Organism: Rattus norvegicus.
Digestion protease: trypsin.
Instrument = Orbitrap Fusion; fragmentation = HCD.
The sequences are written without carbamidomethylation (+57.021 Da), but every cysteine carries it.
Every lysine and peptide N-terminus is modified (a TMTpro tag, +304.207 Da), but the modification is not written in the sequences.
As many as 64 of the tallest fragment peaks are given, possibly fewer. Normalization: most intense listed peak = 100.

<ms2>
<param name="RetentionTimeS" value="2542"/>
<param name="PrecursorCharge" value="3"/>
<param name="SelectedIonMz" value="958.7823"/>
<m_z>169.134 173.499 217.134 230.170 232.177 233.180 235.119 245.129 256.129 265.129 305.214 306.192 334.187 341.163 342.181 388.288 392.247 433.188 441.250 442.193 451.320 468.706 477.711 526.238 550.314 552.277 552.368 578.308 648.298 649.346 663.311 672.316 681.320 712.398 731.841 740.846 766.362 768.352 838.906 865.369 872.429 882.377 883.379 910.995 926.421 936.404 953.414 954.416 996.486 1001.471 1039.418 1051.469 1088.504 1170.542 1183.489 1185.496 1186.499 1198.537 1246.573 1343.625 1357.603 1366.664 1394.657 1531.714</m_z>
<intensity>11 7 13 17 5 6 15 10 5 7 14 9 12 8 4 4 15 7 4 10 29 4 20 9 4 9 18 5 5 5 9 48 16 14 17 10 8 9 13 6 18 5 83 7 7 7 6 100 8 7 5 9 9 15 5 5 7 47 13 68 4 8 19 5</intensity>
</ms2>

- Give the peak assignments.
  217.134 internal PF-CO; 235.119 internal HP; 245.129 internal PF; 256.129 internal PGT; 305.214 cleaved tag; 334.187 internal PVH; 342.181 internal PFP; 392.247 b1+; 441.250 internal PFPV; 451.320 y1+; 552.277 b2+; 552.368 y2+; 578.308 internal PFPVH; 663.311 b3-H2O+; 672.316 y9++; 681.320 b3+; 712.398 y3+; 731.841 y10-H2O++; 740.846 y10++; 766.362 b11++; 768.352 b4+; 838.906 y12++; 865.369 b5-H2O+; 872.429 y4+; 883.379 b5+; 926.421 a6+; 936.404 b6-H2O+; 954.416 b6+; 996.486 y15++; 1001.471 y5+; 1051.469 b7+; 1088.504 y6+; 1170.542 a8+; 1198.537 b8+; 1246.573 y8+; 1343.625 y9+; 1366.664 a10+; 1394.657 b10+; 1531.714 b11+

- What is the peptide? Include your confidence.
  SCESDAPFPVHPGTSECCTK (confidence 0.99)

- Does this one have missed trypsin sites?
  No site was missed.

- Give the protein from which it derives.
  Vitamin D-binding protein (Gc, P04276), residues 95 to 114.

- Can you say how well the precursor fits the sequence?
  A theoretical m/z of 958.7833 puts the error at -1.0 ppm.